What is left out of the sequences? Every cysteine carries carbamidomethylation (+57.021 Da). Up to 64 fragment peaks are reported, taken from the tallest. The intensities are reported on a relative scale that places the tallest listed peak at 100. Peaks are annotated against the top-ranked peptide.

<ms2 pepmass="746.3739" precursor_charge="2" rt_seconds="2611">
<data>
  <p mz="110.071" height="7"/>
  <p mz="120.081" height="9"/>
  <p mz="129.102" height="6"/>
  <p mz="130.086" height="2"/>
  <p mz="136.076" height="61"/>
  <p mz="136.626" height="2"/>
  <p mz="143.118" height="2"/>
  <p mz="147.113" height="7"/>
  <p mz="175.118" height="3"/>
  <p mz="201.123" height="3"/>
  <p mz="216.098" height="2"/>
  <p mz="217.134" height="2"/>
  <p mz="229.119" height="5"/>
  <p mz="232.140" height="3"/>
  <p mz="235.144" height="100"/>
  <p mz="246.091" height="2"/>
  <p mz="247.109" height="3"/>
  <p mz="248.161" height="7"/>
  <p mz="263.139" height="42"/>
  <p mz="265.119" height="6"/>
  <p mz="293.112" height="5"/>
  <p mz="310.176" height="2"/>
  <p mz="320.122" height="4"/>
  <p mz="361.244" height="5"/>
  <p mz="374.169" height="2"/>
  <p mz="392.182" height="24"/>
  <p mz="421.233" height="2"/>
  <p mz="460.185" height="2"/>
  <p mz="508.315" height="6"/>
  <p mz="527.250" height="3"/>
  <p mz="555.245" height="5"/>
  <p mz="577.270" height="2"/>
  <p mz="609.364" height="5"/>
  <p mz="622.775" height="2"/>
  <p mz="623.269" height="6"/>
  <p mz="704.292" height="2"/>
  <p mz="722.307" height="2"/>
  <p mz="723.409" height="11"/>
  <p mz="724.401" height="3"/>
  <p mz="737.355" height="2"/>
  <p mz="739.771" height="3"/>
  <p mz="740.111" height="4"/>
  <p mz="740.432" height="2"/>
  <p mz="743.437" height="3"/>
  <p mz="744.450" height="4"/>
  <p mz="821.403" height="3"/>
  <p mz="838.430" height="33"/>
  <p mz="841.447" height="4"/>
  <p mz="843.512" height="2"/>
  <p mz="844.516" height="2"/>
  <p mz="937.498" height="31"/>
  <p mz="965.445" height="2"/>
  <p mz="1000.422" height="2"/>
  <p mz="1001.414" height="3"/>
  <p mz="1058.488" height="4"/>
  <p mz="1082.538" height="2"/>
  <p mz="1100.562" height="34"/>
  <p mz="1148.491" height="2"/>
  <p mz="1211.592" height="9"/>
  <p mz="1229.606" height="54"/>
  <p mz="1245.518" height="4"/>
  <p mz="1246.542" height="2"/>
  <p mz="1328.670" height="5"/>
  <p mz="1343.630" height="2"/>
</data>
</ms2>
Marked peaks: 147.113 is y1, 248.161 is y2, 361.244 is y3, 508.315 is y4, 609.364 is y5, 723.409 is y6, 838.430 is y7, 937.498 is y8, 1100.562 is y9, 1229.606 is y10, 1328.670 is y11, 263.139 is b2, 392.182 is b3, 555.245 is b4, 129.102 is y1-H2O, 130.086 is y1-NH3, 821.403 is y7-NH3, 1211.592 is y10-H2O, 374.169 is b3-H2O, 235.144 is a2, 527.250 is a4, 201.123 is VE-CO internal, 216.098 is NT internal, 229.119 is VE internal, 265.119 is EY-CO internal, 293.112 is EY internal, 120.081 is imm F, 136.076 is imm Y
Proposed peptide: YVEYVDNTFLTK - near certain, 99%
Modified residues: none
Theoretical neutral mass: 1490.7293 Da
Error: +2.6 ppm
Intensity explained: 83%
Measured neutral mass: 1490.733 Da
Stretches of unproven order: none

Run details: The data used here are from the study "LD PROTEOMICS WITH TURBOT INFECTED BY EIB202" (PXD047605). Taxon: Scophthalmus maximus. The sample: material: liver lipid droplets; time: 48 hours post-injection; treatment: PBS injection (control). For digestion, trypsin was used. For these measurements the instrument was Q Exactive HF and fragmentation was done by HCD.